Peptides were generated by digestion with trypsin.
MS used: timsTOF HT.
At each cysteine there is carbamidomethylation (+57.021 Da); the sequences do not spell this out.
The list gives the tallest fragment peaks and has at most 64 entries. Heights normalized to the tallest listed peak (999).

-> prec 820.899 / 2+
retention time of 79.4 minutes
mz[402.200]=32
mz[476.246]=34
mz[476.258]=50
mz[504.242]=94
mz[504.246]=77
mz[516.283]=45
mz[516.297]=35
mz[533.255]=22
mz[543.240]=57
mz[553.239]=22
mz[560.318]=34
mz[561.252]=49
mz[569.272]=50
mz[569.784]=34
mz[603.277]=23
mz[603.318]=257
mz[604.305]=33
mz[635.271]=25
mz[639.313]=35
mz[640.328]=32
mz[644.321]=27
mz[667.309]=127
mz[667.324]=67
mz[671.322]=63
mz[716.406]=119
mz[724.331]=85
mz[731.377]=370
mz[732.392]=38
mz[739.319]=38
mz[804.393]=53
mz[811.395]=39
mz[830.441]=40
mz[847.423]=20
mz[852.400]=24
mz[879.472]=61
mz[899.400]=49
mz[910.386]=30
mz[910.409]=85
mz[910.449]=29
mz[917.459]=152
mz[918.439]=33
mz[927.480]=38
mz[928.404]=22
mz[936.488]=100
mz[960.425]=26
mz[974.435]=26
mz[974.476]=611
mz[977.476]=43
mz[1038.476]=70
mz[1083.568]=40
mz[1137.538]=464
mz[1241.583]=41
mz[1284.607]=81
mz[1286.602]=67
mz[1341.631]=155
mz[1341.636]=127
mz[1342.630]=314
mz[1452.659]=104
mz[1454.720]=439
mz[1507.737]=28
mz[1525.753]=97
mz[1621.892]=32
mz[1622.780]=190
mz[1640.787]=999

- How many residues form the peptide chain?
  Its length is 15 residues.

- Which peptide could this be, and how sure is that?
  1. N(+0.98)AIGFYGWQSGLGNR: 98%

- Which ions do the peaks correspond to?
  m/z 504.25: b5
m/z 516.28: y5
m/z 569.27: y10++
m/z 603.32: y6
m/z 639.31: a6
m/z 667.31: b6
m/z 671.32: y12++
m/z 724.33: b7
m/z 731.38: y7
m/z 910.41: b8
m/z 917.46: y8
m/z 974.48: y9
m/z 1038.48: b9
m/z 1137.54: y10
m/z 1284.61: y11
m/z 1341.63: y12
m/z 1454.72: y13
m/z 1507.74: y14-H2O
m/z 1525.75: y14
m/z 1640.79: precursor

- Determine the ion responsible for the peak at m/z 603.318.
  m/z 603.318 is due to y6, that is, the last 6 residues (SGLGNR), charge 1+.

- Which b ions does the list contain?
  b5, b6, b7, b8 and b9.

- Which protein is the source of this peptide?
  Capsid and scaffold protein (A0A6M4B771, Pseudomonas phage), residues 192 to 206.